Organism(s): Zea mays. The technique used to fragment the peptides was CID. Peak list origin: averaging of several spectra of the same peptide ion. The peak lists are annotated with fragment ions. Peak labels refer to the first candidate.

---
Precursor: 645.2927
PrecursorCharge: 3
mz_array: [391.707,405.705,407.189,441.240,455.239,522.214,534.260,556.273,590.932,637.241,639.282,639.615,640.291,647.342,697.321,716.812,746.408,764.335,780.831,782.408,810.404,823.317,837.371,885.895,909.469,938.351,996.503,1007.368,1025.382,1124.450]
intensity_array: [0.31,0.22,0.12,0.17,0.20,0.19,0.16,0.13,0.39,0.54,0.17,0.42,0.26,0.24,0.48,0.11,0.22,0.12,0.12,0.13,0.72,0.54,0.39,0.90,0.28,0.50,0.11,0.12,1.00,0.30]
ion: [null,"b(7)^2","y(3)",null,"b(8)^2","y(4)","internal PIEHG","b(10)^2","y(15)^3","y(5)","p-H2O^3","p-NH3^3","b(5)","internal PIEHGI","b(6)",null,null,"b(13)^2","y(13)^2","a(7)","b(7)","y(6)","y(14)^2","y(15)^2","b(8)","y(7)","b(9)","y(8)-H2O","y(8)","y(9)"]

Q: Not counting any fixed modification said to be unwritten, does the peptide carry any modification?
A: Yes. The peptide carries the following: deamidation on N10.

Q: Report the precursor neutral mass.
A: Take the m/z, subtract 1.00728, multiply what remains by 3, and you get 1932.856 Da.

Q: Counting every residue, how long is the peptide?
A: 16 amino acid residues.

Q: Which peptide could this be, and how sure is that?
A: YPIEHGIVSN(deam)WDDMEK
Confidence in the match: 99%